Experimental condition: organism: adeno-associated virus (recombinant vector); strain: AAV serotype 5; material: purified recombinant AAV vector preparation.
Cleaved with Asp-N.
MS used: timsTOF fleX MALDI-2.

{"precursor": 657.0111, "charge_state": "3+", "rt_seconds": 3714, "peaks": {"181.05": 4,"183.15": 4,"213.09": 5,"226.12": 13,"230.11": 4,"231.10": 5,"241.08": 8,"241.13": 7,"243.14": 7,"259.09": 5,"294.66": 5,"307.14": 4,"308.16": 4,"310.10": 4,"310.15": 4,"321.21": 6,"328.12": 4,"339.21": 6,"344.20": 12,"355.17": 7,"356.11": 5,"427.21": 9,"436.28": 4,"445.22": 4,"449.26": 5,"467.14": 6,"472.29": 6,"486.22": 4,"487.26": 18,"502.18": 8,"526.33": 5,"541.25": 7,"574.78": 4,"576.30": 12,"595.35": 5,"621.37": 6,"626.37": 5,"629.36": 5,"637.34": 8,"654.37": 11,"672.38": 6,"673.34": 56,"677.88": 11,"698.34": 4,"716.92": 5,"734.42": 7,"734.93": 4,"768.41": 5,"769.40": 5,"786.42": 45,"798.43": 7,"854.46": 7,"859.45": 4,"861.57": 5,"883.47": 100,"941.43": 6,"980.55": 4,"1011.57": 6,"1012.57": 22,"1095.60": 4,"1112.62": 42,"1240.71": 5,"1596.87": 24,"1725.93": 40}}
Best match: DQEELNKTKPIWTRNP
Conf.: 99%
Next best: none in contention
Modified residues: none
Calculated mass: 1968.0065 Da
Bond coverage: 12 of 15
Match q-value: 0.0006
Stretches of unproven order: D1-Q2, T13-R14, N15-P16
Labelled peaks: y2-NH3 213.09, y2 230.11, internal NK 243.14, internal EE 259.09, b3-NH3 356.11, internal EELN 486.22, y4 487.26, b4 502.18, internal PIWTR 654.37, y5 673.34, y11 2+ 677.88, y12 2+ 734.42, y6-H2O 768.41, y6-NH3 769.40, y6 786.42, y14-H2O 2+ 854.46, y7 883.47, b8-NH3 941.43, y8 1011.57, y9-NH3 1095.60, y9 1112.62, y10 1240.71, y13 1596.87, y14 1725.93